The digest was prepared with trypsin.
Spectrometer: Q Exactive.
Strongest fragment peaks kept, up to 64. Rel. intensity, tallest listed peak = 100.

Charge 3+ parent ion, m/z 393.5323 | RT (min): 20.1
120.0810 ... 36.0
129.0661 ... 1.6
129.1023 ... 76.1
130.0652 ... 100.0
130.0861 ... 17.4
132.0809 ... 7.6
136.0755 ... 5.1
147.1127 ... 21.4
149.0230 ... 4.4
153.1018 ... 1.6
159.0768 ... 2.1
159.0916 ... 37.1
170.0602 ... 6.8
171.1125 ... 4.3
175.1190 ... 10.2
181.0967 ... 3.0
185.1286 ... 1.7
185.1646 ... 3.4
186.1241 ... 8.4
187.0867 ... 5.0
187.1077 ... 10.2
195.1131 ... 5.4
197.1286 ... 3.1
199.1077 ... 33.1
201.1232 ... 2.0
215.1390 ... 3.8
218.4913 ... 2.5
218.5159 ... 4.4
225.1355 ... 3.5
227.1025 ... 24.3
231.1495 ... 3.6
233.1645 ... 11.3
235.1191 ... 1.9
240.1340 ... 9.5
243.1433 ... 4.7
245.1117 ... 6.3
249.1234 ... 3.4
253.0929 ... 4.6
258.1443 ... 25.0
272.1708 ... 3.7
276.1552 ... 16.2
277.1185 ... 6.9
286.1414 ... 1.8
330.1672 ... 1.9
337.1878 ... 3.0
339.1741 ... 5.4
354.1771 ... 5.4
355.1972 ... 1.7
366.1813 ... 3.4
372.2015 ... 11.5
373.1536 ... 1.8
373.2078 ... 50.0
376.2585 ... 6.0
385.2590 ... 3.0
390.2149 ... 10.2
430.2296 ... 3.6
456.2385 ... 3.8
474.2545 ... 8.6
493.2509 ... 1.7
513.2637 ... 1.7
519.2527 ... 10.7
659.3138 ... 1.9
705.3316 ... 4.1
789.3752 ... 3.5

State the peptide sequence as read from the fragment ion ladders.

The precursor is at m/z 393.5323, its charge is 3+, and its neutral mass is 1177.575 Da.

y series, C-terminal end first, starting from the mass of water plus a proton (19.018):
y1 147.1127: +128.0949 = K
y2 276.1552: +129.0425 = E
y3 373.2078: +97.0526 = P
y4 474.2545: +101.0467 = T
y6 789.3752: +315.1207 = possibly E + W (order not shown)
Interval from the last y ion to the full peptide (MH+): 389.21 = unidentified residues

From the N-terminus, the b series, with one proton (1.007) as its origin:
b 243.1433: +242.1360 = possibly E + L/I, or K + N (order not shown)
b 390.2149: +147.0716 = F
b 519.2527: +129.0378 = E
b 705.3316: +186.0789 = W

Result: [242.1360 Da]FEWTPEK, incomplete where a mass is shown.

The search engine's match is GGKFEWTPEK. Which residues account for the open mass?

- GGK: calculated 242.138, observed 242.1360
Whole peptide: calculated 1177.577 Da, measured 1177.575.

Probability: 99%
Ions assigned: imm F 120.08; y1-H2O 129.10; y1-NH3 130.09; y1 147.11; imm W 159.09; internal TP-CO 171.11; internal TP-H2O 181.10; internal GK 186.12; y3(2+) 187.11; internal TP 199.11; b3-H2O 225.14; internal PE 227.10; b3 243.14; internal FE-CO 249.12; y2-H2O 258.14; y2 276.16; internal FE 277.12; y3-H2O 355.20; b4-H2O 372.20; y3 373.21; b4 390.21; y4 474.25; b5 519.25; b6 705.33; y6 789.38